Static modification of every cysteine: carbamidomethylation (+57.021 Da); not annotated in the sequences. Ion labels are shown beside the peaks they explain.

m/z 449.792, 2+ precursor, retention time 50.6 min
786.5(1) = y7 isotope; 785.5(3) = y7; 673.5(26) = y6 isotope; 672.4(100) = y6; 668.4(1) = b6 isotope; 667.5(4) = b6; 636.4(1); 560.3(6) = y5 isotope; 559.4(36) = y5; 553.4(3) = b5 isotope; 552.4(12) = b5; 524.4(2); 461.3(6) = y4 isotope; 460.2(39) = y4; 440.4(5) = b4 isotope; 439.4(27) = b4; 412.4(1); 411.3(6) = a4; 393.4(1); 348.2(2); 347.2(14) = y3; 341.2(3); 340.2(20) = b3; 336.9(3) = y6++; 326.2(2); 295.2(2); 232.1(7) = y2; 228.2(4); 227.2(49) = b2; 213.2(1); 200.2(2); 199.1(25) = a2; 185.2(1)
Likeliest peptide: ILLVLDGR
Assignment confidence: very high, 99%
PTMs: none; Chemical formula: C41H75N11O11; Explained intensity: 94%; Bond coverage: 6 of 7; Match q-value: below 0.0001; Protein's organism: Cutibacterium granulosum; Neutral mass: 897.569 Da

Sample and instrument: Organism of origin: Cutibacterium granulosum DSM 20700. The protein sample was treated with trypsin for digestion. Spectra were recorded on Orbitrap Fusion Lumos using CID fragmentation. Expect fragment mass errors of up to 0.5 m/z.